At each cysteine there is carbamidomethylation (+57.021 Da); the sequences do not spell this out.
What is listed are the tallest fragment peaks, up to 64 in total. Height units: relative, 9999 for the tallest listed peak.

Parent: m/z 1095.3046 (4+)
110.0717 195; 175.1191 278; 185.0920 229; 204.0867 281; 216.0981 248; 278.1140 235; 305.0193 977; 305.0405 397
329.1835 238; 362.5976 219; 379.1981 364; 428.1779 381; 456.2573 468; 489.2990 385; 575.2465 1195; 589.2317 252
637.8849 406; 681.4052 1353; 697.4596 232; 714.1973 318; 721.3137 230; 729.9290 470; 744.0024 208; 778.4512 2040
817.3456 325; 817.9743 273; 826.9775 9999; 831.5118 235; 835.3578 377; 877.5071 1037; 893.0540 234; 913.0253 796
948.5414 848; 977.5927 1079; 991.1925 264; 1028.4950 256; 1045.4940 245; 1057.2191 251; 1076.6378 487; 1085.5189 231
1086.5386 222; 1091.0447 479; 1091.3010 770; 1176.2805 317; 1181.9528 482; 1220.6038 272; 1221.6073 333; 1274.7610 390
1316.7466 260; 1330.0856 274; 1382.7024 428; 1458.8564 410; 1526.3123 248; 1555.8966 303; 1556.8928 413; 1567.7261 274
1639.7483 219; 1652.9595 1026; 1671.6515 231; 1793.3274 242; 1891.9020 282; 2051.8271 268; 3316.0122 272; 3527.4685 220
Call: QTTNFENPIYAQMENEQKESVAATPPPSPSLPAKPKPPSR with an M+1 precursor - very likely
Explained intensity: 70%; Bond coverage: 15 of 39; From protein: Low-density lipoprotein receptor-related protein 2 (LRP2, P98164); Position in protein: 4589-4628; Precursor neutral mass: 4377.189 Da (M+1 peak); Order taken from the database: Q1-E6, P8-I9, A11-V21, P27-S28, P29-L31, P32-K34, P35-K36, P37-S39
Peak annotations:
175.12  y(1)
456.26  y(4)
681.41  y(6)
977.59  y(9)
489.30  y(9)(2+)
1274.76  y(12)
637.88  y(12)(2+)
1458.86  y(14)
729.93  y(14)(2+)
1555.90  y(15)
778.45  y(15)(2+)
1652.96  y(16)
826.98  y(16)(2+)
877.51  y(17)(2+)
913.03  y(18)(2+)
948.54  y(19)(2+)
1057.22  y(30)(3+)
721.31  b(6)
835.36  b(7)
1045.49  b(9)
817.97  y(16)-H2O(2+)
428.18  b(4)-NH3
575.25  b(5)-NH3
817.35  b(7)-H2O
185.09  internal PS
216.10  internal TN
329.18  internal SVAA
379.20  internal PPPS
1556.89  y(15) iso1

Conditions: Species of origin: Homo sapiens. Sample conditions: material: kidney tissue; method: LC-MS/MS, Q Exactive HF. Digestion of the proteins employed trypsin. Acquired with HCD fragmentation.